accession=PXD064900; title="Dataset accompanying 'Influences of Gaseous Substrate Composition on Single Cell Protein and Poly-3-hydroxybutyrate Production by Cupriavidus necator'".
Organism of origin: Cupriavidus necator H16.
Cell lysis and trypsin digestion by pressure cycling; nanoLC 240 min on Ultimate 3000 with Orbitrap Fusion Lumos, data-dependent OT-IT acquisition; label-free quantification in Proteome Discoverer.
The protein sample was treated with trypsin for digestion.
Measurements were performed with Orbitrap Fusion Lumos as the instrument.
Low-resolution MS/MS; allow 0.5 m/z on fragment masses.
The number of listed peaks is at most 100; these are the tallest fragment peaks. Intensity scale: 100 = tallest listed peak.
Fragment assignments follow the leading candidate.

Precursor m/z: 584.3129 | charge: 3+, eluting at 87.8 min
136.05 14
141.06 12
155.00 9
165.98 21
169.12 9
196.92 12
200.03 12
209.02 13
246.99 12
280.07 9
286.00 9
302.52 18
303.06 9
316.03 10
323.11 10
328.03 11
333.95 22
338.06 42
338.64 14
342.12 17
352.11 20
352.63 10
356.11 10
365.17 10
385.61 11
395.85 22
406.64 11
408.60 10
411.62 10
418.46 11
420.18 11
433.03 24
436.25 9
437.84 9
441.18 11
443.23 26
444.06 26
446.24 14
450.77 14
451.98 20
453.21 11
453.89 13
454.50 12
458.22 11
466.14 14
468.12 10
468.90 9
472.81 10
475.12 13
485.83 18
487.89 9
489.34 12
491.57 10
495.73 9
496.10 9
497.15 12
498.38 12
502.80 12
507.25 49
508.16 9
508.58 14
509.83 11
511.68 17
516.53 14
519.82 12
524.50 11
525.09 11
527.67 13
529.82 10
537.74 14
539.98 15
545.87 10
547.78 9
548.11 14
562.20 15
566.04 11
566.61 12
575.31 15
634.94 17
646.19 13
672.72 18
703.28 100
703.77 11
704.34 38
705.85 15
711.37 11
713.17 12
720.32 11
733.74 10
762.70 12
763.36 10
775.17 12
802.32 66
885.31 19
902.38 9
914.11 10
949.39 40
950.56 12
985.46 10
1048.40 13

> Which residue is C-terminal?
Arginine (R)

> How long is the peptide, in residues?
Its length is 17 residues.

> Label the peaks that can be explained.
mz,ion
446.24,y4+
575.31,y5+
646.19,y6+
209.02,b2+
280.07,b3+
507.25,b5+
352.11,b7++ or y7++
475.12,y9++ or b9++
703.28,y7+ or b7+
802.32,y8+ or b8+
949.39,y9+ or b9+
1048.40,y10+ or b10+
508.16,b5+ isotope

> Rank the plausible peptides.
AHALNPVVM[Oxidation]VGAEGLTR [high]

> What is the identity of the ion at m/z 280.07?
The ion b3+ accounts for m/z 280.07: the first 3 residues (AHA), charge 1+.

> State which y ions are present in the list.
y4, y5 and y6.

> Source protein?
Predicted RNA-binding protein containing KH domain (H16_A2449, Q0K8Y3), residues 18 to 34.

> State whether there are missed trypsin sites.
No.